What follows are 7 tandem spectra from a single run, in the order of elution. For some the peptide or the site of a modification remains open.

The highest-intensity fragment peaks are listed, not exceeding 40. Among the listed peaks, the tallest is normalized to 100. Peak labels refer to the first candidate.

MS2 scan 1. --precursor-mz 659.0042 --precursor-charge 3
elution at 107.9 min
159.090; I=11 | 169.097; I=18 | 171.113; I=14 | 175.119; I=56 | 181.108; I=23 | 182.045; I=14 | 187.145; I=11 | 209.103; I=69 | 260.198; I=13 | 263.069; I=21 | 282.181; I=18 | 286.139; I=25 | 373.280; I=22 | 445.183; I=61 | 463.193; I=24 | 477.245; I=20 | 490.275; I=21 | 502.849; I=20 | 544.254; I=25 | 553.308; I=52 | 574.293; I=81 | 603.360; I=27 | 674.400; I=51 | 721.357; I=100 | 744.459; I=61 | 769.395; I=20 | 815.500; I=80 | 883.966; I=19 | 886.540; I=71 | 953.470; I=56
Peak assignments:
mz,ion
175.119,y1
181.108,a2
209.103,b2
282.181,int(PAI)
286.139,int(PST)
477.245,y8^2+
490.275,b5
553.308,y4
603.360,b6
674.400,b7
769.395,y6
883.966,y16^2+
953.470,y8
What it could be: {"HAPAILAFSNPSTN[Deamidated]SYKR": "fairly high"}
Modified residues: deamidation on N14 | Measured neutral mass: 1973.991 Da

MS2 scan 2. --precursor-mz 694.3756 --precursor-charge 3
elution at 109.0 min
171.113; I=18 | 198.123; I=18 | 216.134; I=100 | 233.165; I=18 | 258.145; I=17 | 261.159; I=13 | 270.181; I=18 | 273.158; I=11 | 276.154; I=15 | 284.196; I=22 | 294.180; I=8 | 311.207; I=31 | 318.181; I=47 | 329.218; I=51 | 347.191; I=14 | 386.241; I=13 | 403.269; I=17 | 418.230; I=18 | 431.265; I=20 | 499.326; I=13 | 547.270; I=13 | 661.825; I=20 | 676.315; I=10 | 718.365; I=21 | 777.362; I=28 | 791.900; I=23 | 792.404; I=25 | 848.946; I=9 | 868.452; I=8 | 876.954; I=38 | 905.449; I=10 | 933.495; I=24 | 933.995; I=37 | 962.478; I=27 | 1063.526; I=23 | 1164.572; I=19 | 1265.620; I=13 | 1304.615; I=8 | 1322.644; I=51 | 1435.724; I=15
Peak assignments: none made
What it could be: unassigned
Measured neutral mass: 2080.105 Da

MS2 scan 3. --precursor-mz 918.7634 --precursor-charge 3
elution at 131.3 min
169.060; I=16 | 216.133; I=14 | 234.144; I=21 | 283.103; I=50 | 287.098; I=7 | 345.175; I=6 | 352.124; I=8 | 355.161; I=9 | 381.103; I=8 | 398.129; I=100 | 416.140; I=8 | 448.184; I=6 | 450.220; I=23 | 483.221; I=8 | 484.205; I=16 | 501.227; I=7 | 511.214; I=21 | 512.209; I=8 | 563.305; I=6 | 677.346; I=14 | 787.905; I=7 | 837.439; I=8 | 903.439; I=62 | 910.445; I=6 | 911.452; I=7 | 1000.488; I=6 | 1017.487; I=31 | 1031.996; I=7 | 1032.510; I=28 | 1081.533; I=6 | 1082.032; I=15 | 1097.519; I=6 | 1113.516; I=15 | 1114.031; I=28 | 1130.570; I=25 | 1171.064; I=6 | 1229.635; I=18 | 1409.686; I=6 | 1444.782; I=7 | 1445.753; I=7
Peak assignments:
mz,ion
169.060,b2-18
216.133,y2-18
234.144,y2
283.103,b3-18
287.098,int(GND)
345.175,y3-18
398.129,b4-18
416.140,b4
450.220,y4
511.214,b5-18
563.305,y5
677.346,y6
903.439,y8
1017.487,y9
1130.570,y10
1229.635,y11
1444.782,y13
What it could be: {"EGNDLYN[Deamidated]EMIESKVINPENLSESK selected as M+1": "fairly high"}
Modified residues: deamidation on N7 | Measured neutral mass: 2753.268 Da (M+1 peak)

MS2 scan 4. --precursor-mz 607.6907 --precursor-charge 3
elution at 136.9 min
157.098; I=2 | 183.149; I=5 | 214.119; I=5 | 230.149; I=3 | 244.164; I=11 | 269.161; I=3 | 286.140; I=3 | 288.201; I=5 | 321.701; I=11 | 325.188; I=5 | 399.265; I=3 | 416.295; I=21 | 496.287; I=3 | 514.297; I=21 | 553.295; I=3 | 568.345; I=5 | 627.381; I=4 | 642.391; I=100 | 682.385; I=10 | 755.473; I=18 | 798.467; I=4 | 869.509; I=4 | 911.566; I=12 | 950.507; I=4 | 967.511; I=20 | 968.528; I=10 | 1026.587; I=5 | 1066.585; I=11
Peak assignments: none made
What it could be: no peptide assigned
Measured neutral mass: 1820.050 Da

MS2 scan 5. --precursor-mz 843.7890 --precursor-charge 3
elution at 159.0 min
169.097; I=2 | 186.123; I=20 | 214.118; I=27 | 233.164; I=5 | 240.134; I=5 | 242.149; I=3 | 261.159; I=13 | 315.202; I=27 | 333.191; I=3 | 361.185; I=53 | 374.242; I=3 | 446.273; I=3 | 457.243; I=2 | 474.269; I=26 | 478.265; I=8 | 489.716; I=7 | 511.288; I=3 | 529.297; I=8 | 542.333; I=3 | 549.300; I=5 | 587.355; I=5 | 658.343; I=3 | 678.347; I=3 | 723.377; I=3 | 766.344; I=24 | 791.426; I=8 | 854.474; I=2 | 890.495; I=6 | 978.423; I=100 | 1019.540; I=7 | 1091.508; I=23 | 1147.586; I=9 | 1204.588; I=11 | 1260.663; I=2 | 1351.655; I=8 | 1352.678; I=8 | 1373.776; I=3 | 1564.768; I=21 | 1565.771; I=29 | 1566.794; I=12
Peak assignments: none made
What it could be: none found
Measured neutral mass: 2528.345 Da

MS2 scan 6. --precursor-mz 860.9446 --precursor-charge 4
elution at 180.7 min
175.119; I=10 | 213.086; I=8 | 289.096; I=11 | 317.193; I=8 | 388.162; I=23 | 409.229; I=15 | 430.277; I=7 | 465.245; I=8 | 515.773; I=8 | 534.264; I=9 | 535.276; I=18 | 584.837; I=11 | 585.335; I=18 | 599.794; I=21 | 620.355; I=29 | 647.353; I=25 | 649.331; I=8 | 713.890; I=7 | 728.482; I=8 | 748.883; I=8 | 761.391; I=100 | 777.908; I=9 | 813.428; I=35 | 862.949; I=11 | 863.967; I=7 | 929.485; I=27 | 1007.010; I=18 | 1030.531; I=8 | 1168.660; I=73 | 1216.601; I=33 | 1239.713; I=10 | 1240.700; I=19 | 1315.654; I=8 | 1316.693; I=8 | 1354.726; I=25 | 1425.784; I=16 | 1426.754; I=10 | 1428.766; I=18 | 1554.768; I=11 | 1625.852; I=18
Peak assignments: none made
What it could be: no confident match
Measured neutral mass: 3439.749 Da

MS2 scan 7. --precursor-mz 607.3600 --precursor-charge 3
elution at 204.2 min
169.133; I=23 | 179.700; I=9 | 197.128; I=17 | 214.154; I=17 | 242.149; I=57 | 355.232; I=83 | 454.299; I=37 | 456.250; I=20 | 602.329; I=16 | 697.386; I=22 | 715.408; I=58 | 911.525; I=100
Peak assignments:
mz,ion
169.133,int(VP-28)
197.128,int(VP)
214.154,a2
242.149,b2
355.232,b3
454.299,b4
456.250,y4-17
602.329,y5
697.386,b6
715.408,y6
911.525,y8
What it could be: {"[Carbamidomethyl]-IALVQDLVPVLEQVAR": "low"}
Measured neutral mass: 1819.058 Da

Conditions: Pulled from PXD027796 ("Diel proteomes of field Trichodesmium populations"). Sample details: organism: Trichodesmium; material: colonies of mixed morphology; setting: open ocean surface, subtropical Atlantic; extract: SDS protein extract, tryptic digest. Enzyme: trypsin. Recorded on Q Exactive HF.